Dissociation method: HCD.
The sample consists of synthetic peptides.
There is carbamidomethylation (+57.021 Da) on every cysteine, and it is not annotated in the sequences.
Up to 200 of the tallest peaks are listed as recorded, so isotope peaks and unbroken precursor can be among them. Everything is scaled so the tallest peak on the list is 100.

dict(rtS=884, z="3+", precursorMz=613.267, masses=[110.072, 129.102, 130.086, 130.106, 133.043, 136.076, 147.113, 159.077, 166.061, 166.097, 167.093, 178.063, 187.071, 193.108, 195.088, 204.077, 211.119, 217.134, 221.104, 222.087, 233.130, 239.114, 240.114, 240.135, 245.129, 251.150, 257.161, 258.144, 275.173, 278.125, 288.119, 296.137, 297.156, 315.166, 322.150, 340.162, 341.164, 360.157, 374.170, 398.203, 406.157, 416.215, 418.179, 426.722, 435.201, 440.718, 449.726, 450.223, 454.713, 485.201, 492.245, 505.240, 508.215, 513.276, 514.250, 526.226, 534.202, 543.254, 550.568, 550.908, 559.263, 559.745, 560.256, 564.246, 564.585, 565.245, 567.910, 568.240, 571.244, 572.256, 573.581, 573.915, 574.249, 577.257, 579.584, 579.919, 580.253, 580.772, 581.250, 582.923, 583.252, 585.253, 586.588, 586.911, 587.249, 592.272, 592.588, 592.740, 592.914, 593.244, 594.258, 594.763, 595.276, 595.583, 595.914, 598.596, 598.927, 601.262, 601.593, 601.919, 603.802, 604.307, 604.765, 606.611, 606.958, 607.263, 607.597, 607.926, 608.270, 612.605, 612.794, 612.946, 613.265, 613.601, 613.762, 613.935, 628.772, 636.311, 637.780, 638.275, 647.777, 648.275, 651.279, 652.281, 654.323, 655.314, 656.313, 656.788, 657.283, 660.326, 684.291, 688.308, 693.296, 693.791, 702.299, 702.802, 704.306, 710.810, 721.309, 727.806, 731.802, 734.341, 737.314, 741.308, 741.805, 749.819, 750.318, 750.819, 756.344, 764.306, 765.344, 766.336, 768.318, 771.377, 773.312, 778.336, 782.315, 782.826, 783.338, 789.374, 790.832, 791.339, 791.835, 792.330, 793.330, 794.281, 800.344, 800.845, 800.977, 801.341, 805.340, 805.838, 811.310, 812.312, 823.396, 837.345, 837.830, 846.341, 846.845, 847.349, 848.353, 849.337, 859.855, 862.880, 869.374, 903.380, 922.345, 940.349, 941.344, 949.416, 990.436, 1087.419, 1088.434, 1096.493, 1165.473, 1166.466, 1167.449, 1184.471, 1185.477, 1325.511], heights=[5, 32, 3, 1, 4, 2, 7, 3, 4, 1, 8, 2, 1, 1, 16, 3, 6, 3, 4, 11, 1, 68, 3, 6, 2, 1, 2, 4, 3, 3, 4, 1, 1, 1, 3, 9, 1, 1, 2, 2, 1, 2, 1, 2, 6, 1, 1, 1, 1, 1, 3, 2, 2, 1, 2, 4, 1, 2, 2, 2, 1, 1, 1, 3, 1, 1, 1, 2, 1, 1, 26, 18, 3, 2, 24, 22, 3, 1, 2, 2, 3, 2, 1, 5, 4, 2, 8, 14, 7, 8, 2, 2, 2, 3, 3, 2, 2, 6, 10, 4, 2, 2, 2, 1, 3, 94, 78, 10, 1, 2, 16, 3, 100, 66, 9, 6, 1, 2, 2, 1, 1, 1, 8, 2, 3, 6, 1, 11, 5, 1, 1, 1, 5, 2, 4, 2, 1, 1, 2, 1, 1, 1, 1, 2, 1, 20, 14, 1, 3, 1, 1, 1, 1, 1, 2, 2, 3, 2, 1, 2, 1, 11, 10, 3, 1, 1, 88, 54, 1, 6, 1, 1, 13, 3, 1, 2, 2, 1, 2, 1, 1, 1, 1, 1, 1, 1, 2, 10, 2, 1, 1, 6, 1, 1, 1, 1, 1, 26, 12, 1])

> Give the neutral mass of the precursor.
Result 1836.779 Da; calc: (m/z − 1.00728) × 3.

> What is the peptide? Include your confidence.
THTGEKPFECSECQK [99%]

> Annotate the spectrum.
110.072 (imm. H), 129.102 (y1-H2O), 130.086 (y1-NH3), 130.106 (y1-H2O 13C), 133.043 (imm. C(cam)), 147.113 (y1), 159.077 (internal-TG), 187.071 (internal-GE), 211.119 (a2), 217.134 (internal-PF-CO), 221.104 (b2-H2O), 239.114 (b2), 245.129 (internal-PF), 257.161 (y2-H2O), 258.144 (y2-NH3), 275.173 (y2), 278.125 (internal-HTG-H2O), 288.119 (internal-TGE), 296.137 (internal-HTG), 297.156 (internal-GEK-H2O), 315.166 (internal-GEK), 322.150 (b3-H2O), 340.162 (b3), 341.164 (b3 13C), 374.170 (internal-PFE), 406.157 (y6(2+)), 416.215 (internal-TGEK), 418.179 (y3-NH3), 435.201 (y3), 440.718 (b8-H2O(2+)), 449.726 (b8(2+)), 505.240 (b9-H2O(2+)), 508.215 (b5-H2O), 514.250 (b9(2+)), 526.226 (b5), 534.202 (internal-PFEC), 564.246 (y4), 565.245 (y4 13C), 579.584 (y14(3+)), 579.919 (y14(3+) 13C), 580.253 (y14(3+) 13C2), 585.253 (b10-H2O(2+)), 592.740 (y9(2+)), 593.244 (y9(2+) 13C), 594.258 (b10(2+)), 594.763 (b10(2+) 13C), 607.263 (precursor-H2O(3+)), 607.597 (precursor-H2O(3+) 13C), 607.926 (precursor-H2O(3+) 13C2), 613.265 (precursor(3+)), 613.601 (precursor(3+) 13C), 613.935 (precursor(3+) 13C2), 628.772 (b11-H2O(2+)), 636.311 (b6-H2O), 637.780 (b11(2+)), 647.777 (y10-H2O(2+)), 648.275 (y10-NH3(2+)), 651.279 (y5), 652.281 (y5 13C), 654.323 (b6), 656.788 (y10(2+)), 657.283 (y10(2+) 13C), 693.296 (b12-H2O(2+)), 693.791 (b12-H2O(2+) 13C), 702.299 (b12(2+)), 702.802 (b12(2+) 13C), 721.309 (y11(2+)), 734.341 (b7-NH3), 741.308 (y12-NH3(2+)), 741.805 (y12-NH3(2+) 13C), 749.819 (y12(2+)), 750.318 (y12(2+) 13C), 750.819 (y12(2+) 13C2), 773.312 (b13-H2O(2+)), 782.315 (b13(2+)), 791.339 (y13-H2O(2+)), 791.835 (y13-H2O(2+) 13C), 792.330 (y13-H2O(2+) 13C2), 794.281 (y6-NH3), 800.344 (y13(2+)), 800.845 (y13(2+) 13C), 801.341 (y13(2+) 13C2), 811.310 (y6), 812.312 (y6 13C), 837.345 (b14-H2O(2+)), 837.830 (b14-NH3(2+)), 846.341 (b14(2+)), 846.845 (b14(2+) 13C), 847.349 (b14(2+) 13C2), 922.345 (y7-H2O), 940.349 (y7), 941.344 (y7 13C), 1087.419 (y8), 1166.466 (y9-H2O), 1167.449 (y9-NH3), 1184.471 (y9), 1185.477 (y9 13C)